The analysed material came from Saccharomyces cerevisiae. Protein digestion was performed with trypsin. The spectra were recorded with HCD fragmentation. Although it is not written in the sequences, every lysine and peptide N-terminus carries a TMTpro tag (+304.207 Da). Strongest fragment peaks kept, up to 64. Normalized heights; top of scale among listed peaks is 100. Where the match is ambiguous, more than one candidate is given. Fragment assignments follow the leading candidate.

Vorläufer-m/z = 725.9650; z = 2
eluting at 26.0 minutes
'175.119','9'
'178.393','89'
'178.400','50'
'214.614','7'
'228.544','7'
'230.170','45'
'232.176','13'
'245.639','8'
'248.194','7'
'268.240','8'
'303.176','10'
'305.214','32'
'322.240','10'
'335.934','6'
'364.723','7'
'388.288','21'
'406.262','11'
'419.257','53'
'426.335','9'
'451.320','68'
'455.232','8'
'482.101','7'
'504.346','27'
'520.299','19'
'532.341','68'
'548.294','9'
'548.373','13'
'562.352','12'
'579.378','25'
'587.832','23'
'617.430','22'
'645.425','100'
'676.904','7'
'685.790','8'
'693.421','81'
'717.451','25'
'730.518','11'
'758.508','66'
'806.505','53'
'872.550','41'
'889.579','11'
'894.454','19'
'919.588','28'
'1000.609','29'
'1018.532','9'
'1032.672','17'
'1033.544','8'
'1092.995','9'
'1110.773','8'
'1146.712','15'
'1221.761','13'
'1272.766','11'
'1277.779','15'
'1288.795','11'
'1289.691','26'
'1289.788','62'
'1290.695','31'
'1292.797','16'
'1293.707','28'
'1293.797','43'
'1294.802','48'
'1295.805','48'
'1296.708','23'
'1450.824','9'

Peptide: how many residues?
Residues: 7.

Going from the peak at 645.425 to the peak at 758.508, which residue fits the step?
The gap amounts to 113.083; the matching residue is leucine or isoleucine (L/I) at residue mass 113.084.

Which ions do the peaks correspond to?
451.320 [y1+], 579.378 [y2+], 693.421 [y3+], 806.505 [y4+], 919.588 [y5+], 1032.672 [y6+], 419.257 [b1+], 532.341 [b2+], 645.425 [b3+], 758.508 [b4+], 872.550 [b5+], 1000.609 [b6+], 562.352 [y2-NH3+], 504.346 [a2+], 617.430 [a3+], 730.518 [a4+], 717.451 [prec-NH3++], 305.214 [cleaved tag]

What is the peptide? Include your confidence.
NLLLNQK
Assignment confidence: 0.99

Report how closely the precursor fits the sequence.
With a calculated m/z of 725.9655, the error comes to -0.7 ppm.

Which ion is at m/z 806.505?
m/z 806.505: y4+, the last 4 residues (LNQK), charge 1+.

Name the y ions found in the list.
y1, y2, y3, y4, y5 and y6.